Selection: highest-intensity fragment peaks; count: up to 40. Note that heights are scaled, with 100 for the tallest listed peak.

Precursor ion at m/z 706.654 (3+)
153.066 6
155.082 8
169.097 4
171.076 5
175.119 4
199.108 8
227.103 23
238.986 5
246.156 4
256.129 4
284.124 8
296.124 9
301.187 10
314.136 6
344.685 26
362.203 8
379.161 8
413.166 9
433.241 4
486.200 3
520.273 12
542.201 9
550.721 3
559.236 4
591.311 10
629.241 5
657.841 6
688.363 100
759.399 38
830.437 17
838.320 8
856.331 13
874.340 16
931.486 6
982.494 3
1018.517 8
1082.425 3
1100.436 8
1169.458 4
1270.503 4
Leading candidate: GPEEESTGSPESTAAPASASQK - very high
Cleavages seen: 14 of 21
Source protein: Kinesin-like protein KIF22 (Kif22, Q3V300)
Order taken from the database: G1-P2, E5-S6, T7-S9, P10-E11, S20-K22
Assignments: 362.203 -> y3; 433.241 -> y4; 520.273 -> y5; 591.311 -> y6; 688.363 -> y7; 344.685 -> y7 2+; 759.399 -> y8; 830.437 -> y9; 931.486 -> y10; 1018.517 -> y11; 155.082 -> b2; 284.124 -> b3; 413.166 -> b4; 629.241 -> b6; 874.340 -> b9; 1100.436 -> b11; 856.331 -> b9-H2O; 1082.425 -> b11-H2O; 1169.458 -> b12-H2O; 1270.503 -> b13-H2O; 256.129 -> a3; 169.097 -> internal AP; 199.108 -> internal PE-CO; 227.103 -> internal PE; 296.124 -> internal SPE-H2O; 314.136 -> internal SPE

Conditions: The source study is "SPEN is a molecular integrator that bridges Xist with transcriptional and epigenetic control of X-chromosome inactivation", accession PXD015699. The sample was taken from Mus musculus. Recorded for this sample: material: nuclear extract; extract: GFP-trap immunoprecipitate. Peptides were produced with trypsin as the protease. The fragmentation method was HCD, and the measurements were made on Q Exactive HF-X.